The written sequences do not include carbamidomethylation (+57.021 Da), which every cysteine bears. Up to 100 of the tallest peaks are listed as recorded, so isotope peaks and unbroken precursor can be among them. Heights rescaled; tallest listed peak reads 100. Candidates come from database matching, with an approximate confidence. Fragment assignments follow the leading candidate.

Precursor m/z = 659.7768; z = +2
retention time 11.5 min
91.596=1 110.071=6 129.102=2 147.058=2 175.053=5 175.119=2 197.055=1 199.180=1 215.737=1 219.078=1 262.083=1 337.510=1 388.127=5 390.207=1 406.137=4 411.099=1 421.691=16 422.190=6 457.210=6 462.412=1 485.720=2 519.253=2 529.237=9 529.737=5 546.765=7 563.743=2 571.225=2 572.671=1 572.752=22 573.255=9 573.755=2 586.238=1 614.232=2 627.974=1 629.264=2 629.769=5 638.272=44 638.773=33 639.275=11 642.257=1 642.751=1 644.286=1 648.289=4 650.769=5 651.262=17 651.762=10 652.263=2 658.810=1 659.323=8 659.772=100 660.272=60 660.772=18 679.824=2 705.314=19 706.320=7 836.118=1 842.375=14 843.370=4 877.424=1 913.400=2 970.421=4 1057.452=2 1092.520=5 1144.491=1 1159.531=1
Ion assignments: 175.119 (y1) | 390.207 (y4) | 519.253 (y5) | 648.289 (y6) | 705.314 (y7) | 842.375 (y8) | 421.691 (y8++) | 913.400 (y9) | 457.210 (y9++) | 970.421 (y10) | 485.720 (y10++) | 1057.452 (y11) | 529.237 (y11++) | 1144.491 (y12) | 572.752 (y12++) | 175.053 (b1) | 262.083 (b2) | 406.137 (b4) | 614.232 (b6) | 563.743 (y12-H2O++) | 388.127 (b4-H2O) | 147.058 (a1) | 586.238 (a6) | 650.769 (precursor-H2O++) | 651.262 (precursor-NH3++) | 659.772 (precursor++) | 110.071 (H immonium) | 422.190 (y8++ isotope) | 529.737 (y11++ isotope) | 573.255 (y12++ isotope) | 573.755 (y12++ 2nd isotope) | 651.762 (precursor-NH3++ isotope) | 652.263 (precursor-NH3++ 2nd isotope) | 660.272 (precursor++ isotope) | 660.772 (precursor++ 2nd isotope) | 706.320 (y7 isotope)
Proposed peptide: [+43.0058]-MSSGAHGEEGSAR (confident)
PTMs: carbamylation on the N-terminus; Formula: C49H79N19O22S; Calculated mass: 1317.5368 Da; Explained intensity: 72%; Source protein: Cytochrome c oxidase subunit 6A1, mitochondrial (COX6A1, P12074); Position in protein: 24-36

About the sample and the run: Taxonomy: Homo sapiens. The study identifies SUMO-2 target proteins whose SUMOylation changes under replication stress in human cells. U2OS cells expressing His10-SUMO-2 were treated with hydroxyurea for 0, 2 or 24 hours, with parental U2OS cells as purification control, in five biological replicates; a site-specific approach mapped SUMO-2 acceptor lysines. Conditions of this sample: strain: U2OS; treatment: untreated; time: 0 h; extract: His10-SUMO-2 conjugate purification (denaturing). Fragmented by HCD.